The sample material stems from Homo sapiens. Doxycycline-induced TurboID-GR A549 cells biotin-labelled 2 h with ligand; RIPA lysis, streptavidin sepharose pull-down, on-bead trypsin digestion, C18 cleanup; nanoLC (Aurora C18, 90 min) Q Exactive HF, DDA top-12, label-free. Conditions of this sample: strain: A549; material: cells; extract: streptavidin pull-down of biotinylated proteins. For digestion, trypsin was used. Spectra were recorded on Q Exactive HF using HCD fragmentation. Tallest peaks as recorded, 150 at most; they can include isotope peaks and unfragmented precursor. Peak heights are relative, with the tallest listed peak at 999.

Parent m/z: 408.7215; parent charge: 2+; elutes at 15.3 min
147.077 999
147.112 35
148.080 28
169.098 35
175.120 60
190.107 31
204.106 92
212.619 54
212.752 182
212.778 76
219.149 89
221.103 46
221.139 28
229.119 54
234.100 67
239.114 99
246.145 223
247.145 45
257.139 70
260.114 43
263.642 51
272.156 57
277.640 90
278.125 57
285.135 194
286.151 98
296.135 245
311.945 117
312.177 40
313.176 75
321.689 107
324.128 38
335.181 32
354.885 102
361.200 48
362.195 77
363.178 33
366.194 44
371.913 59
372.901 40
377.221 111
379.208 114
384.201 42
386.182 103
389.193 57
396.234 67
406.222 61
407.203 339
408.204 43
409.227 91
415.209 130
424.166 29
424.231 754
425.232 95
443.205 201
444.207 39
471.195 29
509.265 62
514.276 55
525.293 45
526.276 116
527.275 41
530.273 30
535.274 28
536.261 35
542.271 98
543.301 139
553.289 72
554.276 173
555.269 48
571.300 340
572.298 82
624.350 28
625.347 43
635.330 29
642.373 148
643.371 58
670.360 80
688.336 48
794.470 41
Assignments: 147.08 y1, 246.15 y2, 530.27 y4, 688.34 y6, 424.23 b4, 212.62 b4++, 571.30 b5, 286.15 b5++, 229.12 y2-NH3, 169.10 b2-NH3, 406.22 b4-H2O, 204.11 b4-NH3++, 553.29 b5-H2O, 554.28 b5-NH3, 277.64 b5-NH3++, 396.23 a4, 543.30 a5, 219.15 int FV-CO, 221.10 int TH-H2O, 239.11 int TH, 247.15 int FV, 257.14 int HF-CO, 278.13 int GTH-H2O, 285.14 int HF, 296.14 int GTH, 384.20 int HFV, 386.18 int THF, 443.21 int GTHF, 148.08 y1 iso1, 425.23 b4 iso1, 444.21 int GTHF iso1, 572.30 b5 iso1
Candidates:
1. KGTHFVQ	strong
Modified residues: none
Molecular formula: C37H57N11O10
Calculated monoisotopic mass: 815.4290 Da
Share of listed intensity explained: 59%
Backbone bonds with an ion: 5 of 6
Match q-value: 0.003
Protein: Methylcrotonoyl-CoA carboxylase beta chain, mitochondrial (MCCC2, Q9HCC0)
Protein positions: 383-389
Species: Homo sapiens
Specificity: one end was not made by the enzyme
Stretches of unproven order: G2-T3